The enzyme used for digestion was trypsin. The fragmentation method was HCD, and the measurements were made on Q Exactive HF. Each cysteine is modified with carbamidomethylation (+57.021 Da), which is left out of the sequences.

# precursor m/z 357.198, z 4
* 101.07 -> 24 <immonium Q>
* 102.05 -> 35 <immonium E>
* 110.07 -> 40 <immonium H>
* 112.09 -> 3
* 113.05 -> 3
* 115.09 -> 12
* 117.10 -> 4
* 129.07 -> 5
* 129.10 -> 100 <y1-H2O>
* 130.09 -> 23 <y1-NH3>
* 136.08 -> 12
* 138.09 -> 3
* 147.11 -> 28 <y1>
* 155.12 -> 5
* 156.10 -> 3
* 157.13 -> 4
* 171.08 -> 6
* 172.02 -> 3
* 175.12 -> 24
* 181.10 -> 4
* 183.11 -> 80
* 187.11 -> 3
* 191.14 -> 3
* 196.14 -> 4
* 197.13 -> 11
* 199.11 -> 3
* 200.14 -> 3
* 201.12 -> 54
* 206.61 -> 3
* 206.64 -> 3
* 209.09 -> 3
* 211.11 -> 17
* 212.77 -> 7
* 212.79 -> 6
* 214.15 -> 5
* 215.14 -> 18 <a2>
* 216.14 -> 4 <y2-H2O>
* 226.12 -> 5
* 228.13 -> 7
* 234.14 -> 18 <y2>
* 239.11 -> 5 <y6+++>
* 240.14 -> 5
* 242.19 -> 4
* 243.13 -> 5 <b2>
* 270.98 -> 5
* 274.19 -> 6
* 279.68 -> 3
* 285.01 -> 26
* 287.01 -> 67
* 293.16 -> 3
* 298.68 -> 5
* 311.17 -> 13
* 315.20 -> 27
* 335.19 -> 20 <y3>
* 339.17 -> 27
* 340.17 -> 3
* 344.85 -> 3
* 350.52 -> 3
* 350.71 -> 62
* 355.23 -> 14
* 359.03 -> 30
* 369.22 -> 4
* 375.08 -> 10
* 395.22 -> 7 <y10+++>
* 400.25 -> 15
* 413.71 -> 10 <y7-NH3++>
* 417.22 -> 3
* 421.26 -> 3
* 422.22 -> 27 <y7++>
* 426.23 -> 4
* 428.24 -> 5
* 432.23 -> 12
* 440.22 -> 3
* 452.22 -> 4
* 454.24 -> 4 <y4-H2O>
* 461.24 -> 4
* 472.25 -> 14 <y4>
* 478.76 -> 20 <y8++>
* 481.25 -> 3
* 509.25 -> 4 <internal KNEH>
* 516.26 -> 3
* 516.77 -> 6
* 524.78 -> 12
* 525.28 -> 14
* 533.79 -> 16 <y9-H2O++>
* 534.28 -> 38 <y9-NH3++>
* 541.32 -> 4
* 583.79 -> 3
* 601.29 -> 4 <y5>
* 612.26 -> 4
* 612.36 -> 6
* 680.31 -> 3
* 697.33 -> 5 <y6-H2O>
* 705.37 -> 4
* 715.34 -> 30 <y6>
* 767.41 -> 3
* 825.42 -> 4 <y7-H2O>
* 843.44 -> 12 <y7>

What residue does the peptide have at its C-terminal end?
Lysine, symbol K.

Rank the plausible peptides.
IEVQLKNEHTSK
Certainty: near certain
Competing matches: none found